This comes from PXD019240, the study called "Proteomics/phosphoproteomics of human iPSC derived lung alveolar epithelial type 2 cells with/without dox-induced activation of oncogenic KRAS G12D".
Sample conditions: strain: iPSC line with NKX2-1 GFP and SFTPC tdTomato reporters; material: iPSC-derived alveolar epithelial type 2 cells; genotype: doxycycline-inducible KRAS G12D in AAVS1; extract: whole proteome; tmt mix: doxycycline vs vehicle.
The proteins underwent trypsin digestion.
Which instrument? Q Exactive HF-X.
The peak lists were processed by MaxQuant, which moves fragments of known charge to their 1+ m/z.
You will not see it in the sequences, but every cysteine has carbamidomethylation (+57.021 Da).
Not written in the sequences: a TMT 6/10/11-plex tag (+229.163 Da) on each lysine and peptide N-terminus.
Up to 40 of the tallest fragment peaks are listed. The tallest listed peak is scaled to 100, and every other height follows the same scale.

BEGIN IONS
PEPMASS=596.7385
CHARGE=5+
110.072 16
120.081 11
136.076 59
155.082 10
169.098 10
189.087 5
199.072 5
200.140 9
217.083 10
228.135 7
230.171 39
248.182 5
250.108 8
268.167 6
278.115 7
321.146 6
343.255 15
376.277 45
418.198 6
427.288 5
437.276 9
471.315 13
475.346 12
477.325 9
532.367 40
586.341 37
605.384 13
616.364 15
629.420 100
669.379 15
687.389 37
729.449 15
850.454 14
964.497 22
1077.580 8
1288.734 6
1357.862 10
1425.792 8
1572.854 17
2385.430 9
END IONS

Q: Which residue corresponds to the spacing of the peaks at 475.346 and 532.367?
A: The separation is 57.021, consistent with glycine (G) at residue mass 57.021.

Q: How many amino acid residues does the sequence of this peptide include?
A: Residue count: 21.

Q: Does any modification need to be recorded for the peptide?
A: No modifications to list.

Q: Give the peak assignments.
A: 376.277 y1, 475.346 y2, 532.367 y3, 629.420 y4, 1357.862 y9, 343.255 b1, 471.315 b2, 586.341 b3, 687.389 b4, 850.454 b5, 964.497 b6, 1077.580 b7, 669.379 b4-H2O, 155.082 internal PG, 189.087 internal DT-CO, 199.072 internal DT-H2O, 200.140 internal NL-CO, 217.083 internal DT, 228.135 internal NL, 268.167 internal LPG, 278.115 internal YN, 616.364 internal SKGN, 136.076 imm Y, 230.171 whole tag

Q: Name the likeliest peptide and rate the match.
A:
- LQDTYNLDTDTISKGNLPGVK	very strong

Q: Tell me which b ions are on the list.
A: b1, b2, b3, b4, b5, b6 and b7.

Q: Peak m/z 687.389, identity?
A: You are looking at b4 at m/z 687.389, which corresponds to the first 4 residues (LQDT), charge 1+.

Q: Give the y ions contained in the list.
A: y1, y2, y3, y4 and y9.

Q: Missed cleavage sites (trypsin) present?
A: Yes; the enzyme missed 1, after K14.